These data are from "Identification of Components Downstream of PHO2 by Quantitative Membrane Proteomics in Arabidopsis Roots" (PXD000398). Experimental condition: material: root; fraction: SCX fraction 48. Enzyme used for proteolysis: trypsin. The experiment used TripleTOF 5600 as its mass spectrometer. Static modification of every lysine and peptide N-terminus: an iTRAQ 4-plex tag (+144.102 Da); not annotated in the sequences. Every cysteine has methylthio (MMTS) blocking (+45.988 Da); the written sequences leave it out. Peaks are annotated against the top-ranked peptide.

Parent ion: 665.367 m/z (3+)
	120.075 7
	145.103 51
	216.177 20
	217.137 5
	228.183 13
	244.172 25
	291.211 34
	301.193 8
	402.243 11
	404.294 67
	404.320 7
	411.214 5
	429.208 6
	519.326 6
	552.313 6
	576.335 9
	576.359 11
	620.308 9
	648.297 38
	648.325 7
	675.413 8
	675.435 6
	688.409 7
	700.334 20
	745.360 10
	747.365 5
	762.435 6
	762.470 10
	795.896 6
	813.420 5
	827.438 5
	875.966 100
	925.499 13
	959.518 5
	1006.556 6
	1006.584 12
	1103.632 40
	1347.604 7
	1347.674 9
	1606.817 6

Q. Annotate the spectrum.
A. 291.211 is y1 | 404.294 is y2 | 519.326 is y3 | 675.413 is y5 | 762.435 is y6 | 1006.556 is y8 | 1103.632 is y9 | 552.313 is y9++ | 688.409 is y10++ | 827.438 is y12++ | 875.966 is y13++ | 795.896 is b12++ | 402.243 is int(EK) | 648.297 is int(PCEK)

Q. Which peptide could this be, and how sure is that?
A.
* VPCEKPPFSVGDLK (99%)

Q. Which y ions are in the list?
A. y1, y2, y3, y5, y6, y8, y9, y10, y12 and y13.

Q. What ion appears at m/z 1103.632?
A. The peak at m/z 1103.632 comes from y9, that is, the last 9 residues (PPFSVGDLK), charge 1+.

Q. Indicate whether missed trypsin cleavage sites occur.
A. It has none.